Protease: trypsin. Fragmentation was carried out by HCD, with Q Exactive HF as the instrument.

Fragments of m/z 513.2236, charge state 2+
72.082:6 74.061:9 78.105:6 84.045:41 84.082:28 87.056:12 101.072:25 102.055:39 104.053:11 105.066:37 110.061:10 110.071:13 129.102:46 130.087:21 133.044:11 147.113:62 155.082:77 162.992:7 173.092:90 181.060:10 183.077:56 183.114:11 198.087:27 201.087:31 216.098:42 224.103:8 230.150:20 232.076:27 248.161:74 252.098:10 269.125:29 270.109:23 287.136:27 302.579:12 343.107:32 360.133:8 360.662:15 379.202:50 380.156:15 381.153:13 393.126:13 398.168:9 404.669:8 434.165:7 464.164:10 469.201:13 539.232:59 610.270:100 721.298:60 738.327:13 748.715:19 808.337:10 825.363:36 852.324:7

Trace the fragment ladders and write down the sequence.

Precursor at m/z 513.2236 and 2+, hence neutral mass 1024.433 Da.

We read the y series from the C-terminus, starting from water plus a proton (19.018):
y1 147.113: +128.095 = K
y2 248.161: +101.048 = T
y3 379.202: +131.041 = M
y4 539.232: +160.030 = C(+57.02)
y5 610.270: +71.038 = A
y6 738.327: +128.057 = Q
y7 825.363: +87.036 = S
Last y ion to MH+: 200.08 = a mass that would fit A + E

Reading, N- to C-terminus: {200.08}SQAC[Carbamidomethyl]MTK (unresolved stretches are given as masses).

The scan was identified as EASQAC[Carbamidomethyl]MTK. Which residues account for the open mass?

- EA: calculated 200.080, observed 200.08
Its calculated mass is 1024.432 Da, and the precursor gives 1024.433.

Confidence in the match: 0.99
Fragment assignments: T immonium (74.061), E-H2O immonium (84.045), K-NH3 immonium (84.082), Q immonium (101.072), a1 (102.055), M immonium (104.053), y1-H2O (129.102), y1-NH3 (130.087), C(cam) immonium (133.044), y1 (147.113), a2 (173.092), b2-H2O (183.077), int. SQ-H2O (198.087), b2 (201.087), int. SQ (216.098), y2-H2O (230.150), int. AC[Carbamidomethyl] (232.076), y2 (248.161), int. ASQ-H2O (269.125), b3-H2O (270.109), int. ASQ (287.136), int. QAC[Carbamidomethyl] (360.133), y6-H2O^2 (360.662), y3 (379.202), int. C[Carbamidomethyl]MT (393.126), b4-H2O (398.168), y7-NH3^2 (404.669), int. AC[Carbamidomethyl]MT (464.164), b5-H2O (469.201), y4 (539.232), y5 (610.270), y6-NH3 (721.298), y6 (738.327), y7-NH3 (808.337), y7 (825.363)